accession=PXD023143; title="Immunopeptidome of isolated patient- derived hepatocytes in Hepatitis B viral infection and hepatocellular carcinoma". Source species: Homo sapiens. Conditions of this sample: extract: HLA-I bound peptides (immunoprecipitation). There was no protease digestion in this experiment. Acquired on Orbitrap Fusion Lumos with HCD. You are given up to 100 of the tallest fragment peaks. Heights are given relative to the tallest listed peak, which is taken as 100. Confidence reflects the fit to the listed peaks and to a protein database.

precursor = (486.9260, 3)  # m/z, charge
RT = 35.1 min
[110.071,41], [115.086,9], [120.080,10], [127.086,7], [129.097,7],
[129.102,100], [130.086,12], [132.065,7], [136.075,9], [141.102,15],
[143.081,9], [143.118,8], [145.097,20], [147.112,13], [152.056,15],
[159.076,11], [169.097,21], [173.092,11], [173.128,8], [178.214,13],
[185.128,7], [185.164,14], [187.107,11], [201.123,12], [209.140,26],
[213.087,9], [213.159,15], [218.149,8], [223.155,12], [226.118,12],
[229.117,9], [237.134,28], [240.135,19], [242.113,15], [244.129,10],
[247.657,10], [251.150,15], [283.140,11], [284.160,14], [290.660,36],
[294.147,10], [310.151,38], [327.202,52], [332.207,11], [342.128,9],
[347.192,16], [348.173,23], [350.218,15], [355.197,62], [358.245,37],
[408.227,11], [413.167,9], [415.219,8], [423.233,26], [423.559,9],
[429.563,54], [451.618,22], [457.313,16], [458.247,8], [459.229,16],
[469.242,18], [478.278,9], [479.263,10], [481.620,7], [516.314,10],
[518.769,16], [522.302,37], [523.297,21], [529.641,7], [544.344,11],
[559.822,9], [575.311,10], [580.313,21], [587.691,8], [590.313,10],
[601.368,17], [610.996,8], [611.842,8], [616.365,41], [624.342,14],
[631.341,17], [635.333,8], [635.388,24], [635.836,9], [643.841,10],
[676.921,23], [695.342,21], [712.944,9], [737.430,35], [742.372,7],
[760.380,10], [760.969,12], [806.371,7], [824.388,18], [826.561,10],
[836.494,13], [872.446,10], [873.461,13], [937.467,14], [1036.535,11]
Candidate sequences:
  TAHIVLEDGTKM(+15.99)K [0.99]
Mods: oxidation on M12; Calculated monoisotopic mass: 1457.7548 Da; Error: +0.9 ppm; Explained intensity: 44%; Bond coverage: 10 of 12; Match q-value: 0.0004; From protein: Carbamoyl-phosphate synthase [ammonia], mitochondrial (CPS1, P31327); Residues: 45-57; Observed mass: 1457.756 Da; Stretches of unproven order: T1-A2, T10-K11
Interpreted peaks:
immonium H: 110.071
y1-H2O: 129.102
y1-NH3: 130.086
a2: 145.097
y1: 147.112
b2: 173.092
y5²⁺: 290.660
y2: 294.147
b3: 310.151
y6²⁺: 348.173
internal HIV: 350.218
y3-CH4SO: 358.245
b4: 423.233
y11³⁺: 429.563
y8²⁺: 469.242
y5-CH4SO: 516.314
y9²⁺: 518.769
b5: 522.302
y4: 523.297
y10²⁺: 575.311
y5: 580.313
y11-CH4SO²⁺: 611.842
y6-CH4SO: 631.341
y11-NH3²⁺: 635.333
b6: 635.388
y11-NH3²⁺ 13C: 635.836
y11²⁺: 643.841
y6: 695.342
y7-CH4SO: 760.380
y7-H2O: 806.371
y7: 824.388
y8-CH4SO: 873.461
y8: 937.467
y9: 1036.535